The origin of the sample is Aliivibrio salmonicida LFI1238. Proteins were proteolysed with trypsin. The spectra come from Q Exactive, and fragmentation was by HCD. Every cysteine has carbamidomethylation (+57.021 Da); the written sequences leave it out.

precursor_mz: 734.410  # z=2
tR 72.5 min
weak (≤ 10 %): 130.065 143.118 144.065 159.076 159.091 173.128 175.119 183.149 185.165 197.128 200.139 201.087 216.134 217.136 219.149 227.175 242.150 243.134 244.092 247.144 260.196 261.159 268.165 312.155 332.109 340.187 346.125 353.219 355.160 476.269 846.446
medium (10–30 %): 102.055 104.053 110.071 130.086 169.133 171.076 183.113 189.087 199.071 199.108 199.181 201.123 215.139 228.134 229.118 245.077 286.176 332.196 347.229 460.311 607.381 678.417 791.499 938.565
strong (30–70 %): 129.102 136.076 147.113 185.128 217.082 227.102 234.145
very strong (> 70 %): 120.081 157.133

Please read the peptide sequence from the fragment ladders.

The 2+ precursor at m/z 734.410 corresponds to a neutral mass of 1466.805 Da.

The y-ion series, read from the C-terminus, with a start of 19.018 (water plus a proton):
y1 147.113: +128.095 = K
y2 234.145: +87.032 = S
y3 347.229: +113.084 = L/I
y4 460.311: +113.082 = L/I
y5 607.381: +147.070 = F
y6 678.417: +71.036 = A
y7 791.499: +113.082 = L/I
y8 938.565: +147.066 = F
Remaining mass between the last y ion and MH+: 529.25 = a stretch that the mass alone does not identify

b-ion series, N-terminus onward, starting at 1.007 (a proton):
b2 185.128: +184.121 = a mass that would fit A + L/I
b3 286.176: +101.048 = T

b 286.176 plus y 938.565 differs from the neutral mass plus two protons by 244.08 = a mass that would fit D + E, or M(+15.99) + P

Putting the steps together: [gap 184.121]T[gap 244.08]FLAFLLSK. This is not a full sequence. Leu and Ile weigh the same, so both are written L.

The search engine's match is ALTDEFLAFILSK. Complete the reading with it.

AL weighs 184.121, for the gap of 184.121.
DE weighs 244.070, for the gap of 244.08.
Its calculated mass is 1466.802 Da, and the precursor gives 1466.805.

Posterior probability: 0.99
Marked peaks:
147.113 → y1
234.145 → y2
347.229 → y3
460.311 → y4
607.381 → y5
678.417 → y6
791.499 → y7
938.565 → y8
185.128 → b2
286.176 → b3
129.102 → y1-H2O
130.086 → y1-NH3
216.134 → y2-H2O
268.165 → b3-H2O
157.133 → a2
173.128 → internal LS-CO
183.113 → internal LS-H2O
189.087 → internal TD-CO
197.128 → internal LT-H2O
199.071 → internal TD-H2O
199.181 → internal IL-CO
201.123 → internal LS
215.139 → internal LT
217.082 → internal TD
227.175 → internal IL
245.077 → internal DE
261.159 → internal FL
332.196 → internal FLA
346.125 → internal TDE
102.055 → imm(E)
120.081 → imm(F)